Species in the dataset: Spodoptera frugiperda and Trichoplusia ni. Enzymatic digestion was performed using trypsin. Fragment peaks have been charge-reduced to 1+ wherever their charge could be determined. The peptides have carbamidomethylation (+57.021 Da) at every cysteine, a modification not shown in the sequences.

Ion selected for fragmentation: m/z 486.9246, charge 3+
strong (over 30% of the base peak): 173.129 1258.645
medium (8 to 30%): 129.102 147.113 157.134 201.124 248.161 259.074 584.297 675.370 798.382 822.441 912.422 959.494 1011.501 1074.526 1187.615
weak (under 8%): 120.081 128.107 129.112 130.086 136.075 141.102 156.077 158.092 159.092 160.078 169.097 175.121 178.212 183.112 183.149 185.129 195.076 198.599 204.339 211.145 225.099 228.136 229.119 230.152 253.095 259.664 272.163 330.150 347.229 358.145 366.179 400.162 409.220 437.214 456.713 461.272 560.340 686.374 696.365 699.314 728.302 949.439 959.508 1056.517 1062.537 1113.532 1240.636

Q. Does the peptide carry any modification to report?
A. No, nothing to report.

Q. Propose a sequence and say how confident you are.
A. SLALDHFDVNVTK - almost certain, 99%

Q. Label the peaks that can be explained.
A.
| m/z | ion |
|---|---|
| 147.113 | y1 |
| 248.161 | y2 |
| 347.229 | y3 |
| 461.272 | y4 |
| 560.340 | y5 |
| 675.370 | y6 |
| 822.441 | y7 |
| 959.494 | y8 |
| 1074.526 | y9 |
| 1187.615 | y10 |
| 1258.645 | y11 |
| 686.374 | y12^2 |
| 201.124 | b2 |
| 272.163 | b3 |
| 129.102 | y1-18 |
| 130.086 | y1-17 |
| 230.152 | y2-18 |
| 1056.517 | y9-18 |
| 1240.636 | y11-18 |
| 183.112 | b2-18 |
| 173.129 | a2 |
| 157.134 | LA-28 internal |
| 185.129 | LA internal |
| 225.099 | DH-28 internal |
| 229.119 | LD internal |
| 253.095 | DH internal |
| 366.179 | LDH internal |
| 400.162 | DHF internal |
| 437.214 | ALDH internal |
| 120.081 | immonium F |

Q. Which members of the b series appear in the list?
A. b2 and b3.

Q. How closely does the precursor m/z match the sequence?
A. The deviation from the calculated m/z of 486.9244 is +0.4 ppm.

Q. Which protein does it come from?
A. Actin-related protein 6 (LOC113504154, A0A7E5WMZ7, Trichoplusia ni), residues 337 to 349.